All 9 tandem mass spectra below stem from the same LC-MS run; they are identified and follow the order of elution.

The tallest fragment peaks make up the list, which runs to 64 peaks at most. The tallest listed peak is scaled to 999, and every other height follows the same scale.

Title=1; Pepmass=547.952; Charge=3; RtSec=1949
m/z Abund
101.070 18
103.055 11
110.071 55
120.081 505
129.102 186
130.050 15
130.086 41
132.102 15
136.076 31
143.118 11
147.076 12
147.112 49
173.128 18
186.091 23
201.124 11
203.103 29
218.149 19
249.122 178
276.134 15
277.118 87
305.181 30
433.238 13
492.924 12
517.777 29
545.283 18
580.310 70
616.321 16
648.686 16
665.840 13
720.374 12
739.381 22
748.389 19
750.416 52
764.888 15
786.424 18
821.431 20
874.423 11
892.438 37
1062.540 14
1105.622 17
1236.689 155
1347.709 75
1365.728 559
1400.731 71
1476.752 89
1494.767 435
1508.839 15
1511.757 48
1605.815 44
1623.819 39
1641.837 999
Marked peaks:
y1 +K	147.112
y2 +A	218.149
y3 +S	305.181
y4 +Q	433.238
y5 +F	580.310
y7 +GI	750.416
y11	1236.689
y12 +E	1365.728
y13 +E	1494.767
b2 +FE	277.118
b7	892.438
b9 +GI	1062.540
y1-H2O	129.102
y1-NH3	130.086
y2-NH3	201.124
y12-H2O	1347.709
y13-H2O	1476.752
y13-NH3++	739.381
b7-H2O	874.423
a2	249.122
prec	1641.837
int FQ	276.134
int EMRK	545.283
imm Q	101.070
imm F	120.081
Peptide matches:
1. FEEMRKAGIFQSAK [0.99]
Modifications: none | Theoretical neutral mass: 1640.8345 Da | Measured neutral mass: 1640.834 Da

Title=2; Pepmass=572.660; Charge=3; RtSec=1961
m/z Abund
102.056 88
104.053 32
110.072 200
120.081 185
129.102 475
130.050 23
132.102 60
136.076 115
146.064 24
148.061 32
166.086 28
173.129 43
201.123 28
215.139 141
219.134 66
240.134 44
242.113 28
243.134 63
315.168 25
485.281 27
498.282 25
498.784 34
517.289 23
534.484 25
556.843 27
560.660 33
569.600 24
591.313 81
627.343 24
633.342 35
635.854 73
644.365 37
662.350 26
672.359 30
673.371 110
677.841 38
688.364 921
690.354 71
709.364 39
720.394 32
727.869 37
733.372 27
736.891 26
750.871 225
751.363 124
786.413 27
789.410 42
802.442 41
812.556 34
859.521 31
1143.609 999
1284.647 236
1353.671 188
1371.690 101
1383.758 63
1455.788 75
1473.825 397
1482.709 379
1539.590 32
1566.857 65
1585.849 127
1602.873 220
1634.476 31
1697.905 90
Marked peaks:
y1 +L	132.102
y2 +S	219.134
y12++	673.371
y13 +K	1473.825
y14 +E	1602.873
b2 +IE	243.134
b7	786.413
b11++	635.854
y2-H2O	201.123
y3-H2O	315.168
y14-NH3	1585.849
b11-NH3++	627.343
b14-H2O	1566.857
a2	215.139
int AERK	485.281
imm E	102.056
Peptide matches:
1. IEKTNAERKSLLNSL [0.95]
Modifications: none | Theoretical neutral mass: 1714.9577 Da | Measured neutral mass: 1714.958 Da

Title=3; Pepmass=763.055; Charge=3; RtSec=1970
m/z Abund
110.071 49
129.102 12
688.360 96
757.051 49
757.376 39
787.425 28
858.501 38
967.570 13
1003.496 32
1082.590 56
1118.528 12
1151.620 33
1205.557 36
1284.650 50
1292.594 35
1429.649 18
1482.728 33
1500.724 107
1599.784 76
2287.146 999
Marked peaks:
y6	688.360
y7 +V	787.425
y9 +SE	1003.496
y10 +D	1118.528
y11 +S	1205.557
y12 +S	1292.594
y13 +H	1429.649
b8	858.501
b10 +HS	1082.590
b12 +SD	1284.650
b14 +SE	1500.724
b15 +V	1599.784
b11-H2O	1151.620
prec-H2O+++	757.051
prec-NH3+++	757.376
prec	2287.146
imm H	110.071
Peptide matches:
1. LRVSTVTTHSSDSEVPSRVTE [0.90]
Modifications: none | Theoretical neutral mass: 2286.1452 Da | Measured neutral mass: 2286.143 Da

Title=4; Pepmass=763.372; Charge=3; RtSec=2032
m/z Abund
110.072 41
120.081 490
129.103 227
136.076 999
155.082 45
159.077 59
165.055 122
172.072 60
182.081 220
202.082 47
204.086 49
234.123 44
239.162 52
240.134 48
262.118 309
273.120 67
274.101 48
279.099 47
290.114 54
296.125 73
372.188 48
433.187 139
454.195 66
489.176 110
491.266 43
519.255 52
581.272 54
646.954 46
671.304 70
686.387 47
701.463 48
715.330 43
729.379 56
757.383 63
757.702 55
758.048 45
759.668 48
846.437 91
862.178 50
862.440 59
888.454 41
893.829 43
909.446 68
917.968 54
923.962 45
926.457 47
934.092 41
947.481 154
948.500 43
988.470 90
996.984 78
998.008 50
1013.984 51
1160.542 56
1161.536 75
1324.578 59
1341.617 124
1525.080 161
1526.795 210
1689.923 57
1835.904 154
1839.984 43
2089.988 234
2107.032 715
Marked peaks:
y1 +Y	182.081
y2 +N	296.125
y4 +TG	454.195
y12	1341.617
y12++	671.304
y19++	1013.984
b2 +FN	262.118
b5 +SAV	519.255
b8 +QKA	846.437
b9 +T	947.481
b17++	917.968
b19++ +TG	996.984
b20 +N	2107.032
y2-NH3	279.099
y12-NH3	1324.578
y17-NH3++	926.457
b17-NH3++	909.446
b19-NH3++	988.470
b20-NH3	2089.988
a2	234.123
prec-H2O+++	757.383
prec-NH3+++	757.702
int PG	155.082
int SA	159.077
int GN	172.072
int NS	202.082
int NSA	273.120
int NSAV	372.188
imm F	120.081
imm Y	136.076
Peptide matches:
1. FNSAVQKATPGAQRYSQTGNY [0.90]
Modifications: none | Theoretical neutral mass: 2287.0982 Da | Measured neutral mass: 2287.094 Da

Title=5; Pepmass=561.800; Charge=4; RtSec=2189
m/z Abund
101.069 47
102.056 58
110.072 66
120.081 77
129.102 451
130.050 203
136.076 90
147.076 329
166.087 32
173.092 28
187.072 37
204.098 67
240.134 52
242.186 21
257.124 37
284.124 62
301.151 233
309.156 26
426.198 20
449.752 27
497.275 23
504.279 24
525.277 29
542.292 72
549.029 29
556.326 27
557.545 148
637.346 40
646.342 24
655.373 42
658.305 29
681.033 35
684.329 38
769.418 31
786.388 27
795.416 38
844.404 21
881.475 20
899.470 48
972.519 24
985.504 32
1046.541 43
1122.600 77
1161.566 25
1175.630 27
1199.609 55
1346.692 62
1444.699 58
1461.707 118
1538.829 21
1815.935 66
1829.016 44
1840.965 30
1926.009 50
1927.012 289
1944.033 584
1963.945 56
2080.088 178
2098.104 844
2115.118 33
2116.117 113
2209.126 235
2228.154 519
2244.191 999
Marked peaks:
y1 +Q	147.076
y2 +G	204.098
y3 +P	301.151
y7	844.404
y10 +LKN	1199.609
y11 +F	1346.692
y12 +D	1461.707
y13++ +K	795.416
b5	542.292
b6 +L	655.373
b8++ +KD	449.752
b13++	769.418
b15 +KY	1829.016
b16 +D	1944.033
b16++	972.519
b17+++ +P	681.033
b18 +G	2098.104
y1-NH3	130.050
y2-NH3	187.072
y3-NH3	284.124
y12-NH3	1444.699
y16-H2O	1840.965
y17-NH3++	985.504
b2-H2O	240.134
b4-NH3	426.198
b8-NH3	881.475
b16-H2O	1926.009
b16-NH3	1927.012
b18-H2O	2080.088
prec-NH3++++	557.545
int LK	242.186
int LKDF	504.279
imm E	102.056
imm H	110.072
imm F	120.081
imm Y	136.076
Peptide matches:
1. KEQGVLKDFLKNHKYDPGQ [0.99]
Modifications: none | Theoretical neutral mass: 2243.1699 Da | Measured neutral mass: 2243.171 Da

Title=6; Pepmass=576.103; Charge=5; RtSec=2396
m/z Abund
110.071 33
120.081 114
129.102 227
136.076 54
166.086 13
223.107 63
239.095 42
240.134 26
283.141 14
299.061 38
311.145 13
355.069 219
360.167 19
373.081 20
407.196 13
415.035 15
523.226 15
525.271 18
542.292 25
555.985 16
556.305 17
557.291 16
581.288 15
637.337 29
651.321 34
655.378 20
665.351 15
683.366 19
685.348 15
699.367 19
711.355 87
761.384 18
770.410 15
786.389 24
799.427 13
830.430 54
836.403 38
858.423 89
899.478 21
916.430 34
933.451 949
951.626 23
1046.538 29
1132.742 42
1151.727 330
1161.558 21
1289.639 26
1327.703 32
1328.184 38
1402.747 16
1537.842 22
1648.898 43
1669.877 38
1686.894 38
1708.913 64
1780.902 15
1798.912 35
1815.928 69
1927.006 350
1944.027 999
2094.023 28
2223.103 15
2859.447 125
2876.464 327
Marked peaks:
y2 +FG	223.107
y3 +H	360.167
y4 +Y	523.226
y5 +K	651.321
y7 +GQ	836.403
y8 +P	933.451
y17	2094.023
b5	542.292
b6 +L	655.378
b13	1537.842
b14+++ +K	555.985
b16 +YD	1944.027
b22++	1327.703
y8-NH3	916.430
b2-H2O	240.134
b5-NH3	525.271
b14-NH3	1648.898
b16-NH3	1927.006
prec	2876.464
int PGQ	283.141
int PGQKYH	711.355
imm H	110.071
imm F	120.081
imm Y	136.076
Peptide matches:
1. KEQGVLKDFLKNHKYDPGQKYHFG [0.90]
Modifications: none | Theoretical neutral mass: 2875.4769 Da | Measured neutral mass: 2875.479 Da

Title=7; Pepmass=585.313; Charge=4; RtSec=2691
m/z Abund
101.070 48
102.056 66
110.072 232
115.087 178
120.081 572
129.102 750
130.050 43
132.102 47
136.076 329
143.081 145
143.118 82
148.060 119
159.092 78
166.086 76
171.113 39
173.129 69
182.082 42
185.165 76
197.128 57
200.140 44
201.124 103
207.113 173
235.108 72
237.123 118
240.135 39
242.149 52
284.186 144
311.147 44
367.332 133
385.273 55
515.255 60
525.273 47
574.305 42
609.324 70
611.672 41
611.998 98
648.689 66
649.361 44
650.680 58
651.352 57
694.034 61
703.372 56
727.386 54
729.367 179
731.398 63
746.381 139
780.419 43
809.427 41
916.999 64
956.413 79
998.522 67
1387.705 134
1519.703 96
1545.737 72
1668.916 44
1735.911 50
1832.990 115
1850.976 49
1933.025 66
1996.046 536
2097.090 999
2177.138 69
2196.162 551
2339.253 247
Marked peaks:
y1 +E	148.060
y5	609.324
y6 +H	746.381
y13++	809.427
y15 +SK	1832.990
y15++	916.999
y15+++	611.672
y16 +Y	1996.046
y16++	998.522
y17 +T	2097.090
y18 +V	2196.162
b2 +AA	143.081
b3 +V	242.149
y1-H2O	130.050
y6-NH3	729.367
b7-H2O	703.372
a2	115.087
int AV-CO	143.118
int AV	171.113
int VT-CO	173.129
int AK	200.140
int VT	201.124
int YA-CO	207.113
int YA	235.108
imm E	102.056
imm H	110.072
imm F	120.081
imm Y	136.076
imm W	159.092
Peptide matches:
1. AAVTYSKPRLATFWHYAKVE [0.90]
Modifications: none | Theoretical neutral mass: 2337.2270 Da | Measured neutral mass: 2337.223 Da

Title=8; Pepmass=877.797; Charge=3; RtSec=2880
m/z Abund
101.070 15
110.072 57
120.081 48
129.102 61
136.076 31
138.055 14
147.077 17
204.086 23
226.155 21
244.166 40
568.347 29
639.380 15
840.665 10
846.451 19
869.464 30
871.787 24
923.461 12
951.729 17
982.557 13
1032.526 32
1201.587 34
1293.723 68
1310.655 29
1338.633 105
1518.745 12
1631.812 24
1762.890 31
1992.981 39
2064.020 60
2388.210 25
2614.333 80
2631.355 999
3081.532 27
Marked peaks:
y2 +PK	244.166
y5 +PLN	568.347
y6 +A	639.380
y8 +TE	869.464
y9 +L	982.557
y12 +PTL	1293.723
b7	846.451
b10 +PEE	1201.587
b11 +H	1338.633
b15	1762.890
b17 +TE	1992.981
b18 +A	2064.020
b18++	1032.526
b21 +PLN	2388.210
y1-H2O	129.102
y2-H2O	226.155
b13-H2O	1518.745
b14-H2O	1631.812
b16-H2O++	923.461
prec-H2O+++	871.787
prec	2631.355
imm H	110.072
imm Y	136.076
Peptide matches:
1. YNELRVAPEEHPTLLTEAPLNPK [0.90]
Modifications: none | Theoretical neutral mass: 2630.3704 Da | Measured neutral mass: 2630.369 Da

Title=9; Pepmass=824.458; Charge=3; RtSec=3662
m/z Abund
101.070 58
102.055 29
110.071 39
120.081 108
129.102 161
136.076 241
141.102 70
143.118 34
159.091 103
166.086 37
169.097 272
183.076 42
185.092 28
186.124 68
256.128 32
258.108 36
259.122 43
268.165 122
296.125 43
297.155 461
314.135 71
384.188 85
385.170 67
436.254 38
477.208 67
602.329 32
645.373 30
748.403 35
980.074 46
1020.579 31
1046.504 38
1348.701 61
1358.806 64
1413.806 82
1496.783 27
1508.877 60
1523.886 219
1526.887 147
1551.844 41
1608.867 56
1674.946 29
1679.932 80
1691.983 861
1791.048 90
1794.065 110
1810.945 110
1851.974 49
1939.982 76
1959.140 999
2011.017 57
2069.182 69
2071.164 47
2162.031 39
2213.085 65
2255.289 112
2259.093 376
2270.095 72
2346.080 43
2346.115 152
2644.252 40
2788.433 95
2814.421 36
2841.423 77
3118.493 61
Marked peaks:
y1 +F	166.086
y5	645.373
y13	1523.886
y15 +PA	1691.983
y16 +V	1791.048
y18 +PA	1959.140
y18++	980.074
y21 +PAQ	2255.289
b3 +(ac)-SSP	314.135
b4 +A	385.170
y15-NH3	1674.946
y19-H2O	2069.182
b3-H2O	296.125
a1	102.055
int PA-CO	141.102
int PA	169.097
int SP	185.092
int SPA	256.128
int PAV	268.165
int PAQ	297.155
int SPAQ	384.188
int PAVPA	436.254
imm Q	101.070
imm H	110.071
imm F	120.081
Peptide matches:
1. (ac)-SSPAQPAVPAPLADLKIQHTKIF [0.90]
Modifications: acetylation on the N-terminus | Theoretical neutral mass: 2470.3584 Da | Measured neutral mass: 2470.352 Da

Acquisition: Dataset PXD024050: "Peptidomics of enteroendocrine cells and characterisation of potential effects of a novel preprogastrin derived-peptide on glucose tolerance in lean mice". Source species: Mus musculus. No protease step here; the peptides were measured undigested. Which instrument? Q Exactive.